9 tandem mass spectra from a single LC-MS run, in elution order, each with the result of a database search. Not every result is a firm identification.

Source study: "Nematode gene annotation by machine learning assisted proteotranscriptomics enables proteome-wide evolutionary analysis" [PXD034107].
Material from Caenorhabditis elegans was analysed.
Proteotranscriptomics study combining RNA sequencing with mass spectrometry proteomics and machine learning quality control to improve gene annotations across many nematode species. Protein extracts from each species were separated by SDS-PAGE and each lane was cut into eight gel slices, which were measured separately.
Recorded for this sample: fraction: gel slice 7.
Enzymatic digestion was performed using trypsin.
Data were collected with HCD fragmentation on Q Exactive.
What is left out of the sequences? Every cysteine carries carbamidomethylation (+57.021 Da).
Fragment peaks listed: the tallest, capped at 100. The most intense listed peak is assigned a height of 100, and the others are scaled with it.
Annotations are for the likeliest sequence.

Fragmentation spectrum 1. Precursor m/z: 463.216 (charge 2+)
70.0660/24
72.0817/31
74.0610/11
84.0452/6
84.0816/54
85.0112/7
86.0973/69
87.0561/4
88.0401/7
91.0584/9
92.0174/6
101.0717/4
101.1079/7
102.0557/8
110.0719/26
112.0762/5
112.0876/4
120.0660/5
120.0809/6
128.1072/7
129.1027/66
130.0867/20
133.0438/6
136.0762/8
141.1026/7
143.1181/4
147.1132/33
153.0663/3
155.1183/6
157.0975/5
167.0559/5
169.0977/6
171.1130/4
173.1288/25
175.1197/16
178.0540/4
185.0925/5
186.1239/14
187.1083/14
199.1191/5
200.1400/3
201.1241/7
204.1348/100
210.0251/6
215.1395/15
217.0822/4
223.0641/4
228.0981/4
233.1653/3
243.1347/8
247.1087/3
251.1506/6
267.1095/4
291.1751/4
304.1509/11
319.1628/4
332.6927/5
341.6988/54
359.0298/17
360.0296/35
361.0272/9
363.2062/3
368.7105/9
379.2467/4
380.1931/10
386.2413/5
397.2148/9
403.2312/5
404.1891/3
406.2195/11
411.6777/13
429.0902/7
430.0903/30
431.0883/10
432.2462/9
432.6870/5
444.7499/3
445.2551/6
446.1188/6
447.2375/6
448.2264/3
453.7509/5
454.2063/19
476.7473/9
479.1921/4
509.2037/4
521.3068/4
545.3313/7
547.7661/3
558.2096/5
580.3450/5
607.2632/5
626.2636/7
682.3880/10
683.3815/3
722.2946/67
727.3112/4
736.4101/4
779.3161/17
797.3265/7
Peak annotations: 147.1132: y1; 204.1348: y2; 319.1628: y3; 479.1921: y4; 626.2636: y5; 727.3112: y6; 199.1191: b1; 447.2375: b3; 607.2632: b4; 722.2946: b5; 779.3161: b6; 129.1027: y1-H2O; 130.0867: y1-NH3; 186.1239: y2-H2O; 187.1083: y2-NH3; 454.2063: prec-H2O²⁺; 74.0610: imm T; 84.0816: imm K-NH3; 88.0401: imm D; 101.1079: imm K; 112.0876: imm R-NH3; 120.0809: imm F; 133.0438: imm C(cam)
Call: [Acetyl]-RTFCDGK [strong]
Formula: C38H60N12O13S | Protein: Large ribosomal subunit protein eL42 (rpl-36A, P48166) | Neutral mass: 924.417 Da | Residues whose order the peaks leave open: none

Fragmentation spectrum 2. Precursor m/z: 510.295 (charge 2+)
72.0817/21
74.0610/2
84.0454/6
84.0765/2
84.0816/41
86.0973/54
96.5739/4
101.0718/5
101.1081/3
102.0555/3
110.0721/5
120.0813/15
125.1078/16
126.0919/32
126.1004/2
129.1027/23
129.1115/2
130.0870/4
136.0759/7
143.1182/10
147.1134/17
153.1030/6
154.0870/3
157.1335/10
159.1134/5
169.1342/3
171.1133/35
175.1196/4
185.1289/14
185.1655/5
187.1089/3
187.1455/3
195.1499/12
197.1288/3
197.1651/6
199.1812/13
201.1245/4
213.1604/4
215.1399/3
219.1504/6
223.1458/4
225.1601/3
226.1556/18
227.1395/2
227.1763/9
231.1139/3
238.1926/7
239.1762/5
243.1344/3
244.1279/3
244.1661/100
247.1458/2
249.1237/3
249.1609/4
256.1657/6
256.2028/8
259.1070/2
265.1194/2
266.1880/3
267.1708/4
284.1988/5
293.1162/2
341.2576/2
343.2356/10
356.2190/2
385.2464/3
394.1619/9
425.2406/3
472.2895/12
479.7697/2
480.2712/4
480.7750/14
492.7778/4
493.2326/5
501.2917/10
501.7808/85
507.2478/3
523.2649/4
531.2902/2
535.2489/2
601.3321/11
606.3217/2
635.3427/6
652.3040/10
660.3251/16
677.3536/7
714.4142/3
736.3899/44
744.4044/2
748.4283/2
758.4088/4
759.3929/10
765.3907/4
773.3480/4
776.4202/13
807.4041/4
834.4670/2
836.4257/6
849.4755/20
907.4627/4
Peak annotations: 147.1134: y1; 244.1661: y2; 635.3427: y5; 736.3899: y6; 849.4755: y7; 425.2406: y7²⁺; 171.1133: b1; 284.1988: b2; 385.2464: b3; 776.4202: b6; 129.1027: y1-H2O; 130.0870: y1-NH3; 226.1556: y2-H2O; 227.1395: y2-NH3; 266.1880: b2-H2O; 267.1708: b2-NH3; 758.4088: b6-H2O; 759.3929: b6-NH3; 143.1182: a1; 256.2028: a2; 748.4283: a6; 501.2917: prec-H2O²⁺; 501.7808: prec-NH3²⁺; 187.1455: int LT-CO; 197.1288: int LT-H2O; 215.1399: int LT; 265.1194: int TY; 493.2326: int TYID; 74.0610: imm T; 84.0816: imm K-NH3; 86.0973: imm L/I; 101.1081: imm K; 136.0759: imm Y
Call: [Acetyl]-KLTYIDPK [strong]
Formula: C48H78N10O14 | Protein: 60S ribosomal protein L23 (CELE_F45E12.5, H2KZ52) | Neutral mass: 1018.575 Da | Residues whose order the peaks leave open: Y4-D6

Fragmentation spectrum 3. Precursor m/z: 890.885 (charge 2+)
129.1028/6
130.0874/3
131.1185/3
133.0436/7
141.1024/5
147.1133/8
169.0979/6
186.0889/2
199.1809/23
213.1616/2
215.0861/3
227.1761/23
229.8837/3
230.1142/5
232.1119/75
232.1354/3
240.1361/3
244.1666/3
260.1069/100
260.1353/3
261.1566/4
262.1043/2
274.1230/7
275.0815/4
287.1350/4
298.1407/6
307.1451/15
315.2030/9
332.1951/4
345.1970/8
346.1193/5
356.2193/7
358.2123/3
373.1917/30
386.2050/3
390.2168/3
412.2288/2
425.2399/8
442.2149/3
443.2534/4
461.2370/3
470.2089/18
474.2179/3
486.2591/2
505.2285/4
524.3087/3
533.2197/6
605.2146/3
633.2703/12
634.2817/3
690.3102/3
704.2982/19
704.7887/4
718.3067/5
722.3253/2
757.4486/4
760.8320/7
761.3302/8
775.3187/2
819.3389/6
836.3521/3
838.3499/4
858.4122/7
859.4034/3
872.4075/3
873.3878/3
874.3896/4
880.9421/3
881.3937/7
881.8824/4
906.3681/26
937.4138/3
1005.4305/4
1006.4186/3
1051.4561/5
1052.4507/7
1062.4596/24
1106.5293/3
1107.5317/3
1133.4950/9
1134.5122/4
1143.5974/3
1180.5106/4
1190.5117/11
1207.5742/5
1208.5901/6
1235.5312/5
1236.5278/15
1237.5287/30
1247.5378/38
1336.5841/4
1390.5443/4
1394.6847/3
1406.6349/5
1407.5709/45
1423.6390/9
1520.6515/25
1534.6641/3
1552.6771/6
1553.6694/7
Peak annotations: 147.1133: y1; 307.1451: y2; 470.2089: y3; 633.2703: y4; 819.3389: y6; 906.3681: y7; 1005.4305: y8; 1062.4596: y9; 1133.4950: y10; 1190.5117: y11; 1247.5378: y12; 1407.5709: y13; 1520.6515: y14; 760.8320: y14²⁺; 260.1069: b2; 373.1917: b3; 533.2197: b4; 718.3067: b7; 775.3187: b8; 874.3896: b9; 129.1028: y1-H2O; 130.0874: y1-NH3; 1390.5443: y13-NH3; 133.0436: a1; 232.1119: a2; 345.1970: a3; 505.2285: a4; 690.3102: a7; 186.0889: int GGA; 213.1616: int VI; 274.1230: int IC; 275.0815: int CGG; 346.1193: int CGGA; 761.3302: y14²⁺ 13C
Call: CVICGGAGVSDAYYCK selected as M+1 [very strong]
Formula: C74H114N20O25S3 | Protein: PHD finger-like domain-containing protein 5A (phf-5, G5EBY6) | Neutral mass: 1779.755 Da (M+1 peak) | Residues whose order the peaks leave open: C1-V2, D11-A12

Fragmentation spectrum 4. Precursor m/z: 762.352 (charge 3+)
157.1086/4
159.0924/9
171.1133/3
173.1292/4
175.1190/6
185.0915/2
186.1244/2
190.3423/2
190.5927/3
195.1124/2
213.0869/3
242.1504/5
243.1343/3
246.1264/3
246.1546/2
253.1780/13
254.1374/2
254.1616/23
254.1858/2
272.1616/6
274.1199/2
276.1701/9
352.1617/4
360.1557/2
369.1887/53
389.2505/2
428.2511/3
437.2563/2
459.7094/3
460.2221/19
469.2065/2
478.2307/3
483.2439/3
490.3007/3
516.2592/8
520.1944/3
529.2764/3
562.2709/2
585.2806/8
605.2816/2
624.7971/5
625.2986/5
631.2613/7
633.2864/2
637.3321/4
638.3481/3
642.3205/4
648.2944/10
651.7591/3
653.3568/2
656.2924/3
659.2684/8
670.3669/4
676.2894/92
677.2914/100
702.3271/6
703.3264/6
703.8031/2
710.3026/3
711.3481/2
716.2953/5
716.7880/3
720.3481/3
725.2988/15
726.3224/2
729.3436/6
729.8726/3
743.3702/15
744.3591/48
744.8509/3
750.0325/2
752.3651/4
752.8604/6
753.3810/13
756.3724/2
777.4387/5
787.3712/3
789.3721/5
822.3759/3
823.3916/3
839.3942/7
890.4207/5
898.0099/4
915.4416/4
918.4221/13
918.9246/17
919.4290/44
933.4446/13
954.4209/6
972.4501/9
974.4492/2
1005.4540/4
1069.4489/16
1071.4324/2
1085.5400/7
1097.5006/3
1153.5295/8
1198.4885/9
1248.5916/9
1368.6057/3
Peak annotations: 175.1190: y1; 276.1701: y2; 389.2505: y3; 490.3007: y4; 637.3321: y5; 752.3651: y6; 839.3942: y7; 954.4209: y8; 1069.4489: y9; 1198.4885: y10; 656.2924: y11²⁺; 1368.6057: y12; 186.1244: b2; 642.3205: b7; 729.3436: b8; 915.4416: b9; 972.4501: b10; 1085.5400: b11; 157.1086: y1-H2O; 822.3759: y7-NH3; 890.4207: y8-CH4SO; 469.2065: y8-NH3²⁺; 1005.4540: y9-CH4SO; 676.2894: y12-NH3²⁺; 625.2986: b7-NH3; 711.3481: b8-H2O; 159.0924: imm W
Call: GKGDGNISWGLEDDSDM[Oxidation]TLTR selected as M+2 [very strong]
Formula: C93H147N27O38S | Protein: Ubiquitin-conjugating enzyme E2 variant 1 (uev-1, O45495) | Neutral mass: 2284.034 Da (M+2 peak) | Residues whose order the peaks leave open: G1-K2, G3-I7

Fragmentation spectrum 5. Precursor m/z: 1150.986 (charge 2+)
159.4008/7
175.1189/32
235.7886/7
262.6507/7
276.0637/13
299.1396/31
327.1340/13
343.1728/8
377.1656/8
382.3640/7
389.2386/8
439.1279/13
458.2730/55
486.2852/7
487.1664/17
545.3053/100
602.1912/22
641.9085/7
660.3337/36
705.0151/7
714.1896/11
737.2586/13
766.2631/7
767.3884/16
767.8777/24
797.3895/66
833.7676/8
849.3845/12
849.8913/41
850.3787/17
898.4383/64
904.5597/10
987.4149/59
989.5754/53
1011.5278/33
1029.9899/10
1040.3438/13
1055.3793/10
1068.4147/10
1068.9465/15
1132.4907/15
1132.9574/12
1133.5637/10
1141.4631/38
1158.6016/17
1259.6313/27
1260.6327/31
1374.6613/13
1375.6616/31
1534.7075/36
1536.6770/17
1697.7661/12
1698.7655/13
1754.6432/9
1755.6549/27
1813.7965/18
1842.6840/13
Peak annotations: 175.1189: y1; 458.2730: y4; 545.3053: y5; 660.3337: y6; 797.3895: y7; 898.4383: y8; 1011.5278: y9; 1158.6016: y10; 1259.6313: y11; 1374.6613: y12; 1534.7075: y13; 1697.7661: y14; 849.3845: y14²⁺; 327.1340: b2; 487.1664: b3; 602.1912: b4; 1754.6432: b13; 299.1396: a2; 1141.4631: prec-NH3²⁺; 276.0637: int CD; 439.1279: int YCD; 849.8913: y14²⁺ 13C; 1260.6327: y11 13C; 1375.6616: y12 13C; 1698.7655: y14 13C; 1755.6549: b13 13C
Call: YYCDYCDTFLTHDSPSVR selected as M+2 [very strong]
Formula: C100H139N25O34S2 | Protein: U1 small nuclear ribonucleoprotein C (snrp-3, P90815) | Neutral mass: 2299.957 Da (M+2 peak) | Residues whose order the peaks leave open: P15-V17

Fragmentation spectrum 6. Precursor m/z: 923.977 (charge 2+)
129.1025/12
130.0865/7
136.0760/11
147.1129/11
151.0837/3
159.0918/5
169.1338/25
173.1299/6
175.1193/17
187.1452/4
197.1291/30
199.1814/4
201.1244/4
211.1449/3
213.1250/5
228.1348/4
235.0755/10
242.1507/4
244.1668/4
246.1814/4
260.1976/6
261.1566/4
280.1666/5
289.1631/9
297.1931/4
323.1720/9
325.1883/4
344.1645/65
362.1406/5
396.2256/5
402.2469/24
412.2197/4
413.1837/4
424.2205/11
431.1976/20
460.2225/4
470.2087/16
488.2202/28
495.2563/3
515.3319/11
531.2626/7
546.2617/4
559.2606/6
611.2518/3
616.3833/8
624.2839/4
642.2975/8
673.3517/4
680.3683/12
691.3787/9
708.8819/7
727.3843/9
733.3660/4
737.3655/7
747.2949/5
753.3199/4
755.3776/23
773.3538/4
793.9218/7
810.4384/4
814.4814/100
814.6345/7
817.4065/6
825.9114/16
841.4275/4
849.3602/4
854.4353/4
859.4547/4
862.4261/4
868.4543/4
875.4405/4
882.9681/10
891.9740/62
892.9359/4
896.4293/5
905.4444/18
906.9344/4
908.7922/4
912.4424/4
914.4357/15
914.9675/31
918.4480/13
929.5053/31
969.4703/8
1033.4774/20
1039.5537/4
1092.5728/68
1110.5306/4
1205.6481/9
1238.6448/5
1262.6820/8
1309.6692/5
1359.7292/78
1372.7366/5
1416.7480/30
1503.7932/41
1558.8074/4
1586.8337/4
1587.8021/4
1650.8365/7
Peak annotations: 175.1193: y1; 289.1631: y2; 402.2469: y3; 515.3319: y4; 616.3833: y5; 814.4814: y7; 929.5053: y8; 1092.5728: y9; 1205.6481: y10; 1262.6820: y11; 1359.7292: y12; 680.3683: y12²⁺; 1416.7480: y13; 708.8819: y13²⁺; 1503.7932: y14; 1650.8365: y15; 825.9114: y15²⁺; 875.4405: y16²⁺; 197.1291: b2; 344.1645: b3; 431.1976: b4; 488.2202: b5; 642.2975: b7; 755.3776: b8; 918.4480: b9; 1033.4774: b10; 1558.8074: b15; 1586.8337: y15-CH4SO; 817.4065: y15-NH3²⁺; 280.1666: b3-CH4SO; 413.1837: b4-H2O; 424.2205: b5-CH4SO; 470.2087: b5-H2O; 624.2839: b7-H2O; 691.3787: b8-CH4SO; 737.3655: b8-H2O; 969.4703: b10-CH4SO; 169.1338: a2; 460.2225: a5; 727.3843: a8; 891.9740: prec-CH4SO²⁺; 914.9675: prec-H2O²⁺; 228.1348: int LN; 235.0755: int M[Oxidation]S; 325.1883: int GPGI; 546.2617: int PGIYD; 136.0760: imm Y
Call: PVM[Oxidation]SGPGIYDPTTILNR [very strong]
Formula: C81H131N21O26S | Protein: Protein cornichon homolog 1 (cni-1, Q22361) | Neutral mass: 1845.939 Da | Residues whose order the peaks leave open: P11-T12

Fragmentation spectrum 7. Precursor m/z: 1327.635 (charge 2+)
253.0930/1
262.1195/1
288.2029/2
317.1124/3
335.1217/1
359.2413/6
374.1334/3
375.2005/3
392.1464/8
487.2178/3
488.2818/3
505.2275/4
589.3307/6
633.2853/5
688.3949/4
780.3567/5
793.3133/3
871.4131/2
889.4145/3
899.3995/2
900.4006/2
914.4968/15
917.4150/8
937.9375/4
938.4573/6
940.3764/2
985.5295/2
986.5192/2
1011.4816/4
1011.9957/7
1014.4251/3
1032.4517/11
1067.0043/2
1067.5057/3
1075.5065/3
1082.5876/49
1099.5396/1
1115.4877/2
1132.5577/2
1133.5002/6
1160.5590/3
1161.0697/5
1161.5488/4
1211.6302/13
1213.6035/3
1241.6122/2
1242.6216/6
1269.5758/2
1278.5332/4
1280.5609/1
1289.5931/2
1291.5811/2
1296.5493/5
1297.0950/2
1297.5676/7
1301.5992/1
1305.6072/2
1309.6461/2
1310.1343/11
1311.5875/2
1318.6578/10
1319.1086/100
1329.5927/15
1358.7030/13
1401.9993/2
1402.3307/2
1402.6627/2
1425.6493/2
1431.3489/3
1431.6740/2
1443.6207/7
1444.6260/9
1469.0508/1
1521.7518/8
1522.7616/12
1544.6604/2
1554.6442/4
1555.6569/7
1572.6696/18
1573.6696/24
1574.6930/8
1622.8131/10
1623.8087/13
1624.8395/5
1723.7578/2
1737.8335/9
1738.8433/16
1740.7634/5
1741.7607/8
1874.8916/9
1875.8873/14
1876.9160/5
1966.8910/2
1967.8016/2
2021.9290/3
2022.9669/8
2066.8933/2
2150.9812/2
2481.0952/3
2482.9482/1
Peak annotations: 288.2029: y2; 359.2413: y3; 488.2818: y4; 589.3307: y5; 688.3949: y6; 914.4968: y8; 985.5295: y9; 1082.5876: y10; 1211.6302: y11; 1358.7030: y12; 1521.7518: y13; 1622.8131: y14; 1737.8335: y15; 1874.8916: y16; 937.9375: y16²⁺; 2021.9290: y17; 1011.4816: y17²⁺; 1075.5065: y18²⁺; 1160.5590: y20²⁺; 335.1217: b2; 392.1464: b3; 505.2275: b4; 633.2853: b5; 780.3567: b6; 917.4150: b7; 1032.4517: b8; 1133.5002: b9; 1296.5493: b10; 1443.6207: b11; 1572.6696: b12; 1740.7634: b14; 1067.0043: y18-NH3²⁺; 317.1124: b2-H2O; 374.1334: b3-H2O; 487.2178: b4-H2O; 899.3995: b7-H2O; 900.4006: b7-NH3; 1014.4251: b8-H2O; 1115.4877: b9-H2O; 1278.5332: b10-H2O; 1554.6442: b12-H2O; 1555.6569: b12-NH3; 1723.7578: b14-NH3; 889.4145: a7; 1544.6604: a12; 1319.1086: prec-NH3²⁺; 253.0930: int HD; 1067.5057: y18-NH3²⁺ 13C; 1161.0697: y20²⁺ 13C; 1444.6260: b11 13C; 1522.7616: y13 13C; 1573.6696: b12 13C; 1623.8087: y14 13C; 1738.8433: y15 13C; 1741.7607: b14 13C; 1875.8873: y16 13C
Call: [Acetyl]-EYGLQFHDTYFEPAPEVTEALR [weak]
Neutral mass: 2653.255 Da

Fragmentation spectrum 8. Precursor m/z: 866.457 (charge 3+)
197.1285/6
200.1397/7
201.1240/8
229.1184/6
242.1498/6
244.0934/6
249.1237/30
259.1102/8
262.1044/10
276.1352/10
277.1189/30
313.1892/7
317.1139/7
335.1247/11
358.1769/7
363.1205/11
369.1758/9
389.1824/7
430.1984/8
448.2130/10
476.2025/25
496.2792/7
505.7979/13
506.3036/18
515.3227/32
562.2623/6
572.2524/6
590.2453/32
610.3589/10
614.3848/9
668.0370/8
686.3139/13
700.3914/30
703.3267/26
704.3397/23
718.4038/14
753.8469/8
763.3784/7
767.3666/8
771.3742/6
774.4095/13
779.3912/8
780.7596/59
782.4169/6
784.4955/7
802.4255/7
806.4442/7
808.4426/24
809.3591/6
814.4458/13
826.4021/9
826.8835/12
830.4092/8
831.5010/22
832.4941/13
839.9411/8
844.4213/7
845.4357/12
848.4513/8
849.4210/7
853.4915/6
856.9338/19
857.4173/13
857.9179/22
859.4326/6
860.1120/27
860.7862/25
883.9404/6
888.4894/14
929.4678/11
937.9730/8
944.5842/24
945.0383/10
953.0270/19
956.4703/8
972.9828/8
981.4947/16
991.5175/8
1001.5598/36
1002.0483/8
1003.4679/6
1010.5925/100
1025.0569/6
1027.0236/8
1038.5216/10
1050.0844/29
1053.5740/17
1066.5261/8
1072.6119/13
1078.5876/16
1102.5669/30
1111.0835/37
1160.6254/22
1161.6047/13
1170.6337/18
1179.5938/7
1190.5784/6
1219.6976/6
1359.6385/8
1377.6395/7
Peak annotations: 718.4038: y6; 831.5010: y7; 944.5842: y8; 1219.6976: y10; 610.3589: y10²⁺; 888.4894: y15²⁺; 945.0383: y16²⁺; 1025.0569: y17²⁺; 1053.5740: y18²⁺; 1111.0835: y19²⁺; 1160.6254: y20²⁺; 277.1189: b2; 1377.6395: b12; 826.8835: b14²⁺; 700.3914: y6-H2O; 1102.5669: y19-NH3²⁺; 259.1102: b2-H2O; 358.1769: b3-H2O; 1359.6385: b12-H2O; 753.8469: b13-H2O²⁺; 981.4947: b17-H2O²⁺; 1038.5216: b18-H2O²⁺; 249.1237: a2; 860.1120: prec-H2O³⁺
Call: EFVDGCLADKELFQILTNEVKK selected as M+1 [strong]
Formula: C116H186N28O37S | Protein: Neuronal calcium sensor 2 (ncs-2, P36609) | Neutral mass: 2596.349 Da (M+1 peak) | Residues whose order the peaks leave open: E1-F2, A8-L12, F13-Q14, T17-K22

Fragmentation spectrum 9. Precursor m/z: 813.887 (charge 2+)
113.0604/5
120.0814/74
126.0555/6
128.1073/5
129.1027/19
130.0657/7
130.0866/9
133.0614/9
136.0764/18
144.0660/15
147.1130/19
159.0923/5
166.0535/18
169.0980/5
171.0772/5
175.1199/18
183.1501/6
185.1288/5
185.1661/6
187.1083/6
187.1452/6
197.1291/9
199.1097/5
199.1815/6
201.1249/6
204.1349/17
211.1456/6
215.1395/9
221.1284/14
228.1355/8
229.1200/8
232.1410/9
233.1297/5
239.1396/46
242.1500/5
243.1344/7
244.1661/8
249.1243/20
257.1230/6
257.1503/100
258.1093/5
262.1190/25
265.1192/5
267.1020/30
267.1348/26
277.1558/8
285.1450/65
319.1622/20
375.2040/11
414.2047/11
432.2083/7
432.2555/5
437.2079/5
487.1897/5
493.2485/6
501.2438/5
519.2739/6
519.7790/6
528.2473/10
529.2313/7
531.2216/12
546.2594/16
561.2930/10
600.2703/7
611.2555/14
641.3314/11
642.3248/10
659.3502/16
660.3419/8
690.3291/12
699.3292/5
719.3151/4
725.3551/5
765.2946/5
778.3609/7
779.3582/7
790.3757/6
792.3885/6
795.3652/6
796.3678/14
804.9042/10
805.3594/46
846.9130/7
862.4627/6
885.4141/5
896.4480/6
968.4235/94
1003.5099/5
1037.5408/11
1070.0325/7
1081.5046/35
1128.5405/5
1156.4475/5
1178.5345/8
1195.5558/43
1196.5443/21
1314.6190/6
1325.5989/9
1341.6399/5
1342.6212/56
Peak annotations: 147.1130: y1; 204.1349: y2; 319.1622: y3; 561.2930: y5; 690.3291: y6; 805.3594: y7; 968.4235: y8; 1081.5046: y9; 1195.5558: y10; 1342.6212: y11; 285.1450: b2; 432.2083: b3; 546.2594: b4; 659.3502: b5; 129.1027: y1-H2O; 130.0866: y1-NH3; 187.1083: y2-NH3; 1178.5345: y10-NH3; 1325.5989: y11-NH3; 267.1348: b2-H2O; 414.2047: b3-H2O; 528.2473: b4-H2O; 529.2313: b4-NH3; 641.3314: b5-H2O; 642.3248: b5-NH3; 144.0660: a1; 257.1503: a2; 201.1249: int LD-CO; 215.1395: int EL-CO; 228.1355: int NL; 229.1200: int LD; 243.1344: int EL; 262.1190: int FN; 277.1558: int LY; 375.2040: int IFN; 120.0814: imm F; 136.0764: imm Y
Call: [Acetyl]-EIFNLYDEELDGK [very weak]
Neutral mass: 1625.759 Da